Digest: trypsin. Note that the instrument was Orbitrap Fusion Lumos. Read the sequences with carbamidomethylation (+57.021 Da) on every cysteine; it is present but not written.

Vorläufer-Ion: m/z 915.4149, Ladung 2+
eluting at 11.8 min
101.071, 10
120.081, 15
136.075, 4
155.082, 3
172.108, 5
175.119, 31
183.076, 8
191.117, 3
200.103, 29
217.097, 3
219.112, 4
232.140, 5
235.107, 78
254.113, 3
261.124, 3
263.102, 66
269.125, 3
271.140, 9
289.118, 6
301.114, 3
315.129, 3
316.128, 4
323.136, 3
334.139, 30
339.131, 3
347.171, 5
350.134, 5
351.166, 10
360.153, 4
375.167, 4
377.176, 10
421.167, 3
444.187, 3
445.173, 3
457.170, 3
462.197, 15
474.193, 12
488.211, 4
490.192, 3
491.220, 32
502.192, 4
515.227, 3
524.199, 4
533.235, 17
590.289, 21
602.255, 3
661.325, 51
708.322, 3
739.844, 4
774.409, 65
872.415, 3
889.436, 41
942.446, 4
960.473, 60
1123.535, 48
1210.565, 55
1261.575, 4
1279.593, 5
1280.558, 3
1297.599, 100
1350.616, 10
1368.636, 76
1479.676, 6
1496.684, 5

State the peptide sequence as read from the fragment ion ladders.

In neutral form, the 2+ precursor at m/z 915.4149 has a mass of 1828.815 Da.

Stepping through the y ions from the C-terminus, beginning from water plus a proton (19.018):
y1 175.119: +156.101 = R
y3 377.176: +202.057 = perhaps D + S (order unknown)
y4 491.220: +114.044 = N
y5 590.289: +99.069 = V
y6 661.325: +71.036 = A
y7 774.409: +113.084 = L/I
y8 889.436: +115.027 = D
y9 960.473: +71.037 = A
y10 1123.535: +163.062 = Y
y11 1210.565: +87.030 = S
y12 1297.599: +87.034 = S
y13 1368.636: +71.037 = A
y14 1496.684: +128.048 = Q
Gap from the last y ion to MH+: 333.14 = perhaps F + W (order unknown)

Series: b; read from: N-terminus; start: a proton (1.007):
b2 263.102: +262.095 = perhaps D + F, or M + M (order unknown)
b3 334.139: +71.037 = A
b4 462.197: +128.058 = Q
b5 533.235: +71.038 = A

Reading, N- to C-terminus: [262.095]AQASSYADLAVN[202.057]R (unresolved stretches are given as masses). L stands for leucine or isoleucine, which have the same mass.

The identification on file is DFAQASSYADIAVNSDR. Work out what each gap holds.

- DF: calculated 262.095, observed 262.095
- SD: calculated 202.059, observed 202.057
Total: 1828.823 Da calculated, 1828.815 Da from the precursor.

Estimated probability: 99%
Ion assignments:
ion	m/z
Imm-Q	101.071
Imm-F	120.081
Imm-Y	136.075
int AQ-CO	172.108
y1	175.119
int FA-CO	191.117
int AQ	200.103
int FA	219.112
a2	235.107
b2	263.102
int AQA	271.140
b3-H2O	316.128
b3	334.139
int FAQ	347.171
int YAD	350.134
y3-NH3	360.153
y3	377.176
b4-H2O	444.187
b4-NH3	445.173
b4	462.197
y4-NH3	474.193
y4	491.220
b5-H2O	515.227
b5	533.235
y5	590.289
b6-H2O	602.255
y6	661.325
y14-H2O++	739.844
y7	774.409
y8-NH3	872.415
y8	889.436
y9	960.473
y10	1123.535
y11	1210.565
y12-H2O	1279.593
y12	1297.599
y13-H2O	1350.616
y13	1368.636
y14-NH3	1479.676
y14	1496.684